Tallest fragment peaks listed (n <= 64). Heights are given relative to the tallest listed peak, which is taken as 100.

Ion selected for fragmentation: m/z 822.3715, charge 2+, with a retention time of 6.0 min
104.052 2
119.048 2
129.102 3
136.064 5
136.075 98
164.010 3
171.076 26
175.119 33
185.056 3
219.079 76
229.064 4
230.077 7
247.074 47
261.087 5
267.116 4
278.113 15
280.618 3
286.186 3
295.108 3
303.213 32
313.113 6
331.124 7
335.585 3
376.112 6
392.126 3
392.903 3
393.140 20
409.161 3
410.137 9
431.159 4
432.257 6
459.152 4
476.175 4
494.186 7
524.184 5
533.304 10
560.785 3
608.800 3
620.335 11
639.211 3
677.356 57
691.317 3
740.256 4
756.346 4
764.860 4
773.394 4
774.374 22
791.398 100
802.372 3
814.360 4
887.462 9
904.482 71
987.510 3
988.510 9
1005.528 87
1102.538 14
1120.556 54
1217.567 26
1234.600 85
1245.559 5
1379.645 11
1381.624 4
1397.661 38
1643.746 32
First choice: DMYNDTLNGSTEKR
Estimated confidence: 99%
Modified residues: none | Formula: C66H106N20O27S | Mass error: +1.7 ppm | Bond coverage: 13 of 13 | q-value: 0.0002 | Stretches of unproven order: none
Fragment matches:
104.052 2 immonium M
119.048 2 none
129.102 3 none
136.064 5 none
136.075 98 immonium Y
164.010 3 none
171.076 26 none
175.119 33 y1
185.056 3 none
219.079 76 a2
229.064 4 b2-18
230.077 7 int. ND
247.074 47 b2
261.087 5 none
267.116 4 int. MY-28
278.113 15 int. YN
280.618 3 none
286.186 3 y2-17
295.108 3 int. MY
303.213 32 y2
313.113 6 int. NDT-18
331.124 7 int. NDT
335.585 3 none
376.112 6 none
392.126 3 b3-18
392.903 3 none
393.140 20 int. YND
409.161 3 none
410.137 9 b3
431.159 4 none
432.257 6 y3
459.152 4 none
476.175 4 none
494.186 7 int. YNDT
524.184 5 b4
533.304 10 y4
560.785 3 y10(2+)
608.800 3 y11-18(2+)
620.335 11 y5
639.211 3 b5
677.356 57 y6
691.317 3 none
740.256 4 b6
756.346 4 y13-17(2+)
764.860 4 y13(2+)
773.394 4 y7-18
774.374 22 y7-17
791.398 100 y7
802.372 3 none
814.360 4 none
887.462 9 y8-17
904.482 71 y8
987.510 3 none
988.510 9 y9-17
1005.528 87 y9
1102.538 14 y10-18
1120.556 54 y10
1217.567 26 y11-17
1234.600 85 y11
1245.559 5 none
1379.645 11 y12-18
1381.624 4 none
1397.661 38 y12
1643.746 32 none

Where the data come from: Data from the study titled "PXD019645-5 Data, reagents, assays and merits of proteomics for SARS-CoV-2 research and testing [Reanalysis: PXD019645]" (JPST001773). The proteins had been digested by trypsin. Measurements were performed with Orbitrap Fusion Lumos as the instrument.